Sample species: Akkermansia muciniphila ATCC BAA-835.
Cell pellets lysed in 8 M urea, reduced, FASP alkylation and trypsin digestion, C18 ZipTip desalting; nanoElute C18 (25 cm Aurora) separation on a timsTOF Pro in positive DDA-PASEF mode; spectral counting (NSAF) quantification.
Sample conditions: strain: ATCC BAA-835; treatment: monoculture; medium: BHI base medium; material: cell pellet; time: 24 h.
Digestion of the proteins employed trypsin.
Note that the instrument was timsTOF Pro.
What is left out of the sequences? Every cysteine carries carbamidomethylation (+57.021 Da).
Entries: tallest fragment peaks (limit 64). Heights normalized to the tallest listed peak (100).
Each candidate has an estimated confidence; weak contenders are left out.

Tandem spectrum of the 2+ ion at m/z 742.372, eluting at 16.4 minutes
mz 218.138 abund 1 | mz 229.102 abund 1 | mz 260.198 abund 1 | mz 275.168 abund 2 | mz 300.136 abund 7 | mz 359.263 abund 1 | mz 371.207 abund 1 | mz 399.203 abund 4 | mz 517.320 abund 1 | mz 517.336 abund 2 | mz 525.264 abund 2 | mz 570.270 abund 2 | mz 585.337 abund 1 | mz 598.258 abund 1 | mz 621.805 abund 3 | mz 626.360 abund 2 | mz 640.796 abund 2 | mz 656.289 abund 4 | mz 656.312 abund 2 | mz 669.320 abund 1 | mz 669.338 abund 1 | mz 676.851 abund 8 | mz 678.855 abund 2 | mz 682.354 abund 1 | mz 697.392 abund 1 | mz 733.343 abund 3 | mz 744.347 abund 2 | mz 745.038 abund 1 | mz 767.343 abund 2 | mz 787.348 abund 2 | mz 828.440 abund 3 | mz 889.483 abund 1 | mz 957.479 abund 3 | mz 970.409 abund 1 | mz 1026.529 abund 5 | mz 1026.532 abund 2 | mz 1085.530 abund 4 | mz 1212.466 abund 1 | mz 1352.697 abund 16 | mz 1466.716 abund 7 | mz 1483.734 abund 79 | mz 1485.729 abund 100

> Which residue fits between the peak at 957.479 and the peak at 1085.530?
The step is 128.051; glutamine (Q) has residue mass 128.059 and matches it.

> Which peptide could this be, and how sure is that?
{"MPAVQEMAHTLAGK": "confident"}

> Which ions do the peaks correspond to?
[(229.102, "b2"), (275.168, "y3"), (300.136, "b3"), (371.207, "a4"), (399.203, "b4"), (626.360, "y6"), (656.312, "b6"), (669.320, "b13^2+"), (676.851, "y13^2+"), (697.392, "y7"), (787.348, "b7"), (828.440, "y8"), (957.479, "y9"), (1085.530, "y10"), (1352.697, "y13"), (1483.734, "prec")]

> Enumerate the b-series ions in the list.
b2, b3, b4, b6, b7 and b13.

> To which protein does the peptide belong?
Chaperone protein DnaK (dnaK, B2UKV6), residues 343 to 356.